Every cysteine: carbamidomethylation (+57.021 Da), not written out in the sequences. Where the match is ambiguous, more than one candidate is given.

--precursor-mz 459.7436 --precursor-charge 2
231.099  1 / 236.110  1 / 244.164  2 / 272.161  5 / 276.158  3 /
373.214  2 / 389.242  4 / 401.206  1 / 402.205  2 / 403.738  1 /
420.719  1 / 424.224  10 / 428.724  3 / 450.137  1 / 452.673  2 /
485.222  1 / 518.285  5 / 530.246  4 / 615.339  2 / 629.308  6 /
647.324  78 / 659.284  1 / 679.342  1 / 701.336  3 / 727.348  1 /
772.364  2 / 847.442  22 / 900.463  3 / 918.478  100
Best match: AK(lac)EELEK [0.75]
Precursor neutral mass: 917.473 Da
Fragment assignments:
231.099  1 (?) / 236.110  1 (?) / 244.164  2 (a2) / 272.161  5 (b2) / 276.158  3 (y2) /
373.214  2 (a3) / 389.242  4 (y3) / 401.206  1 (b3) / 402.205  2 (?) / 403.738  1 (?) /
420.719  1 (?) / 424.224  10 (y6²⁺) / 428.724  3 (?) / 450.137  1 (?) / 452.673  2 (?) /
485.222  1 (?) / 518.285  5 (y4) / 530.246  4 (b4) / 615.339  2 (?) / 629.308  6 (y5-H2O) /
647.324  78 (y5) / 659.284  1 (?) / 679.342  1 (?) / 701.336  3 (?) / 727.348  1 (?) /
772.364  2 (b6) / 847.442  22 (y6) / 900.463  3 (?) / 918.478  100 (prec)

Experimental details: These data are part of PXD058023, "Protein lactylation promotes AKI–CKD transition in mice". Sample source (organism): Mus musculus. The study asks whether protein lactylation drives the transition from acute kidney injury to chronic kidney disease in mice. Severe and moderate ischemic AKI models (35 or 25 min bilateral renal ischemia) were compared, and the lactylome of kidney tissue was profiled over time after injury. The sample: material: kidney. For digestion, trypsin was used. The instrument was timsTOF Pro. The software merged each recognised isotope cluster into one peak at charge 1.